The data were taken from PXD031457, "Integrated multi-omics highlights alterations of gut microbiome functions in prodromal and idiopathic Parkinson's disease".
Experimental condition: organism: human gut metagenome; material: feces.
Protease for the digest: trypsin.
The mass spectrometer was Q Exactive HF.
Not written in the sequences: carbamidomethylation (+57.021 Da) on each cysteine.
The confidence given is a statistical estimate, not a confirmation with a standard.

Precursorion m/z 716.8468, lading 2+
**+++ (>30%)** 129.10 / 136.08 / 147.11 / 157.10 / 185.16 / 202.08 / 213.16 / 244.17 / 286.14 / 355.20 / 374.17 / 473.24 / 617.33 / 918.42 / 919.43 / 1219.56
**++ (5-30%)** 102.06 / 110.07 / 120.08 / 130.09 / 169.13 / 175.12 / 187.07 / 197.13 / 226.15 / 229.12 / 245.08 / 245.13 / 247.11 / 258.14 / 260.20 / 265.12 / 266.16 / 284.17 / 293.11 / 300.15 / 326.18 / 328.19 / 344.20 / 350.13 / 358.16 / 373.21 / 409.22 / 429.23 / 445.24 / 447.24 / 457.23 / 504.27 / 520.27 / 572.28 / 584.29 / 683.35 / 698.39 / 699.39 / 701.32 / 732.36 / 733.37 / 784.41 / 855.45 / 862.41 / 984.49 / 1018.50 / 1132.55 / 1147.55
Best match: VGEYEATVHYHK
ID confidence: 99%
PTMs: none
Mass error: +0.5 ppm
Observed mass: 1431.679 Da
Stretches of unproven order: V1-G2, T7-V8
Fragment matches:
Imm-E: 102.06
Imm-H: 110.07
a2+: 129.10
y1-NH3+: 130.09
Imm-Y: 136.08
y1+: 147.11
b2+: 157.10
a3+: 258.14
y2-H2O+: 266.16
y2+: 284.17
b3+: 286.14
internal GEY: 350.13
internal ATVH: 409.22
y3+: 447.24
y4+: 584.29
y6+: 784.41
y7+: 855.45
y8+: 984.49
y9+: 1147.55